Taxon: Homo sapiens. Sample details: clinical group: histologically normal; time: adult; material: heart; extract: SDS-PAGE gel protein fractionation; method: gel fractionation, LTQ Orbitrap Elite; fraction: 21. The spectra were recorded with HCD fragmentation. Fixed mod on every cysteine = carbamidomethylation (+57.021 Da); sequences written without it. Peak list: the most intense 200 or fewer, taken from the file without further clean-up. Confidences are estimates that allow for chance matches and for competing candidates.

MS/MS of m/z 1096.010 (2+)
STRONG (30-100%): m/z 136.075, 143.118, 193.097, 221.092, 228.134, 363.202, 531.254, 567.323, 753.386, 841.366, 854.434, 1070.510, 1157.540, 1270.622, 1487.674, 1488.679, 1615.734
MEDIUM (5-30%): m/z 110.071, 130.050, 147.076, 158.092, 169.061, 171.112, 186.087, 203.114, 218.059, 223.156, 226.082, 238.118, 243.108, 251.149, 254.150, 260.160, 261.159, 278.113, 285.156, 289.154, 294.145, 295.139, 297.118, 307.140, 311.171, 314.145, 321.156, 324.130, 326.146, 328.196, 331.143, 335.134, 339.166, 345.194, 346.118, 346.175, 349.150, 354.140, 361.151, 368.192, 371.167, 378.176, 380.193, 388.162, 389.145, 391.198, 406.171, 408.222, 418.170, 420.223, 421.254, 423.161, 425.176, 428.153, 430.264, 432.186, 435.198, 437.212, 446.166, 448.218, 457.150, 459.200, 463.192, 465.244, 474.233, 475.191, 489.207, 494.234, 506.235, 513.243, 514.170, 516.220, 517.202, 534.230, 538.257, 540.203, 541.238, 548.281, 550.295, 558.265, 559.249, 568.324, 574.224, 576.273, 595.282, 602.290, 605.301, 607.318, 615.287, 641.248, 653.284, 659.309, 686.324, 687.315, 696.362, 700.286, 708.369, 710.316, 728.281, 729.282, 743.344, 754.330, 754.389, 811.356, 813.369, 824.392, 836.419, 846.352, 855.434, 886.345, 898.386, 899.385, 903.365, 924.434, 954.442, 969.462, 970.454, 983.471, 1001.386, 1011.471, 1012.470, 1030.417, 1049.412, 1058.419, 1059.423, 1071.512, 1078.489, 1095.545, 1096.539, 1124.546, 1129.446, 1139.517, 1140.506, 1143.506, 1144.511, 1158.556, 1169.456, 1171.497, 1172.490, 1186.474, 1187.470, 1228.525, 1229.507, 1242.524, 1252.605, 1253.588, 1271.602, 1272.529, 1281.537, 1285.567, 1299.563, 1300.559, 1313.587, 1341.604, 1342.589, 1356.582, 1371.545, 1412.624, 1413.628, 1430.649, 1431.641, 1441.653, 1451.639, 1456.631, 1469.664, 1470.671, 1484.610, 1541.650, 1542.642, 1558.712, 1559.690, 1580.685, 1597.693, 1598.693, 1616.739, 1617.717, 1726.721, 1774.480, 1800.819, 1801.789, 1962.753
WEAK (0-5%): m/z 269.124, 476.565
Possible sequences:
#1 GIGYGQGAGCLSTDTGEHLGLQ, 99%
Mods: only the fixed ones
Formula: C91H143N27O34S
Calculated mass: 2190.0011 Da
Explained intensity: 53%
Backbone bonds with an ion: 19 of 21
Observed mass: 2190.005 Da
Labelled peaks: {"110.07": "imm. H", "130.05": "y1-NH3", "136.08": "imm. Y", "143.12": "a2", "147.08": "y1", "158.09": "int. GQ-CO", "171.11": "b2", "186.09": "int. GQ", "193.10": "int. GY-CO", "218.06": "int. GC", "221.09": "int. GY", "223.16": "int. HL-CO", "228.13": "b3", "243.11": "int. GQG", "251.15": "int. HL", "260.16": "y2", "278.11": "int. GYG", "314.15": "int. GQGA", "324.13": "int. GEH", "331.14": "int. GCL", "346.12": "int. GAGC", "349.15": "int. YGQ", "361.15": "int. CLS", "363.20": "a4", "380.19": "int. EHL", "391.20": "b4", "406.17": "int. GYGQ", "420.22": "a5", "421.25": "int. HLGL", "425.18": "int. TGEH", "430.26": "y4", "437.21": "int. GEHL", "448.22": "b5", "548.28": "a6", "550.30": "y5-NH3", "558.27": "b6-H2O", "559.25": "b6-NH3", "567.32": "y5", "568.32": "y5 iso1", "576.27": "b6", "615.29": "b7-H2O", "686.32": "b8-H2O", "696.36": "y6", "743.34": "b9-H2O", "753.39": "y7", "754.39": "y7 iso1", "836.42": "y8-H2O", "854.43": "y8", "855.43": "y8 iso1", "969.46": "y9", "1070.51": "y10", "1071.51": "y10 iso1", "1140.51": "y11-NH3", "1157.54": "y11", "1252.61": "y12-H2O", "1253.59": "y12-NH3", "1270.62": "y12", "1430.65": "y13", "1431.64": "y13 iso1", "1469.66": "y14-H2O", "1470.67": "y14-H2O iso1", "1487.67": "y14", "1488.68": "y14 iso1", "1558.71": "y15", "1615.73": "y16", "1616.74": "y16 iso1", "1800.82": "y18"}